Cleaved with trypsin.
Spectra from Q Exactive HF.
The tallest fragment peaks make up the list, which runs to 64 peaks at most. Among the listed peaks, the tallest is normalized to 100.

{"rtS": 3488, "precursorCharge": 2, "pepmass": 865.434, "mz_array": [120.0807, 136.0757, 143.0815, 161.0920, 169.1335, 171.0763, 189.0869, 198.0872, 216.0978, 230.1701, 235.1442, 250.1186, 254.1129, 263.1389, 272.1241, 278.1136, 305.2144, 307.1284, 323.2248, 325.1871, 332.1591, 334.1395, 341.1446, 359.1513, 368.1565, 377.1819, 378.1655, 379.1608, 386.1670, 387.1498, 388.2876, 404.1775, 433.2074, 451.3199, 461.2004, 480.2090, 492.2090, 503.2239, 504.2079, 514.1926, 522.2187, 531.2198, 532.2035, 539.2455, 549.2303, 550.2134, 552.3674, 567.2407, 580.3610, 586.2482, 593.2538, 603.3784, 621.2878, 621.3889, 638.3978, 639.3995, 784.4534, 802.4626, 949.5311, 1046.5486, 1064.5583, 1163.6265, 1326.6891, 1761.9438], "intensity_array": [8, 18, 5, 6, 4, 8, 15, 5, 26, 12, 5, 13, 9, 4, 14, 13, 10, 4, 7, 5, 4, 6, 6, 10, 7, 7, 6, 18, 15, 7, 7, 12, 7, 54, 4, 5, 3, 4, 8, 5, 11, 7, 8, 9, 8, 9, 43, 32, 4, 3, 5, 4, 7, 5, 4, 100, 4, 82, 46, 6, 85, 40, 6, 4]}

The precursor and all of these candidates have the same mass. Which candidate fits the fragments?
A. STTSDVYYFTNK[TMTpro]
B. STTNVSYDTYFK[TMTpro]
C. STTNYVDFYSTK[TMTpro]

The answer is C. Matched b and y fragment ions: 2 for A, 4 for B and 11 for C.

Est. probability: 0.99
Identified fragments:
m/z 639.3995: y3
m/z 1064.5583: y6
m/z 802.4626: y4
m/z 451.3199: y1
m/z 949.5311: y5
m/z 552.3674: y2
m/z 1163.6265: y7
m/z 567.2407: b5
m/z 216.0978: int. TN
m/z 136.0757: Imm-Y
m/z 379.1608: int. TNY
m/z 386.1670: b4-H2O
m/z 189.0869: b2
m/z 272.1241: b3-H2O
m/z 278.1136: int. NY
m/z 250.1186: int. NY-CO
m/z 404.1775: b4
m/z 305.2144: intact tag
m/z 539.2455: a5
m/z 550.2134: b5-NH3
m/z 120.0807: Imm-F
m/z 549.2303: b5-H2O
m/z 171.0763: b2-H2O
m/z 377.1819: int. NYV
m/z 387.1498: b4-NH3
m/z 161.0920: a2
m/z 1326.6891: y8
m/z 378.1655: int. YVD
m/z 1046.5486: y6-H2O
m/z 198.0872: int. TN-H2O
m/z 480.2090: int. TTNY
m/z 235.1442: int. YV-CO
m/z 621.3889: y3-H2O
m/z 263.1389: int. YV
m/z 784.4534: y4-H2O
m/z 492.2090: int. NYVD